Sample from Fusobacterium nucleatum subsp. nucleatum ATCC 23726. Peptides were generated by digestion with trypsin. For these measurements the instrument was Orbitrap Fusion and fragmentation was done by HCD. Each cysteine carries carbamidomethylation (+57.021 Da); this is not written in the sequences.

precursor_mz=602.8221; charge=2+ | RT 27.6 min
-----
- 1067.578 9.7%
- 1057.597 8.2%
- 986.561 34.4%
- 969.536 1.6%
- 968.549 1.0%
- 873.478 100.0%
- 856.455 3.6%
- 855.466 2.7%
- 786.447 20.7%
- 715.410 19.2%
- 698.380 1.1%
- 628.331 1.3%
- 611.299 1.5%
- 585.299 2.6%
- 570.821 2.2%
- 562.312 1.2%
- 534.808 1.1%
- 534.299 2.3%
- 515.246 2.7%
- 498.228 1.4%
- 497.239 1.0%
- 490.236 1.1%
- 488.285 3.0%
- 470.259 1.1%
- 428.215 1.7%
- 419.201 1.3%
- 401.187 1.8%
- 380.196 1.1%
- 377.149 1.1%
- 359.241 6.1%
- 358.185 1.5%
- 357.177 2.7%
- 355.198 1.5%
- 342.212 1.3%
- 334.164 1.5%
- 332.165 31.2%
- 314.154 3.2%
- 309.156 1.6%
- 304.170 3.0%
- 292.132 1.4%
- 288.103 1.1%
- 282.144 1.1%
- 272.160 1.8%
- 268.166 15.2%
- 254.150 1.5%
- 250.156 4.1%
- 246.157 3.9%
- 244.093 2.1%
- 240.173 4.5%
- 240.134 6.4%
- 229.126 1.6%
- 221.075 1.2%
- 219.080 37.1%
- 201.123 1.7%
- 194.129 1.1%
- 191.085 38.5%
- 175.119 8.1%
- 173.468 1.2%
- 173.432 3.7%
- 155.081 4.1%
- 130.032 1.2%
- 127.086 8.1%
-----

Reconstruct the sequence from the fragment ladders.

The precursor at m/z 602.8221, charge 2+, has a neutral mass of 1203.630 Da.

y series, reading in from the C-terminus, initial value water plus a proton (19.018):
y1 175.119: +156.101 = R
y2 246.157: +71.038 = A
y3 359.241: +113.084 = L/I
y4 488.285: +129.044 = E
y6 715.410: +227.125 = a gap that may be A + R, or L/I + N, or Q + V (this step gives no order)
y7 786.447: +71.037 = A
y8 873.478: +87.031 = S
y9 986.561: +113.083 = L/I
y10 1057.597: +71.036 = A
Spacing between the final y ion and MH+: 147.04 = M(+15.99)

b series, reading in from the N-terminus, initial value a proton (1.007):
b2 219.080: +218.073 = a gap that may be A + M(+15.99), or M + S (this step gives no order)
b3 332.165: +113.085 = L/I
b4 419.201: +87.036 = S
b5 490.236: +71.035 = A

Sequence with mass gaps: M[Oxidation]ALSA(227.125 Da)ELAR. L = Leu or Ile.

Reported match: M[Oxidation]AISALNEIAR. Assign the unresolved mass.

Gap 227.125 -> LN (227.127)
The whole peptide comes to 1203.628 Da, against 1203.630 measured.

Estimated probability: 95%
Peak labels:
155.08 → b2-CH4SO
175.12 → y1
191.09 → a2
201.12 → int IS
219.08 → b2
229.13 → y2-NH3
244.09 → int NE
246.16 → y2
254.15 → int AIS-H2O
268.17 → b3-CH4SO
272.16 → int AIS
304.17 → a3
314.15 → b3-H2O
332.17 → b3
342.21 → y3-NH3
355.20 → b4-CH4SO
357.18 → int LNE
359.24 → y3
401.19 → b4-H2O
419.20 → b4
428.22 → int ALNE
470.26 → int LNEI
488.29 → y4
490.24 → b5
570.82 → precursor-CH4SO++
585.30 → b6-H2O
698.38 → y6-NH3
715.41 → y6
786.45 → y7
855.47 → y8-H2O
856.46 → y8-NH3
873.48 → y8
968.55 → y9-H2O
969.54 → y9-NH3
986.56 → y9
1057.60 → y10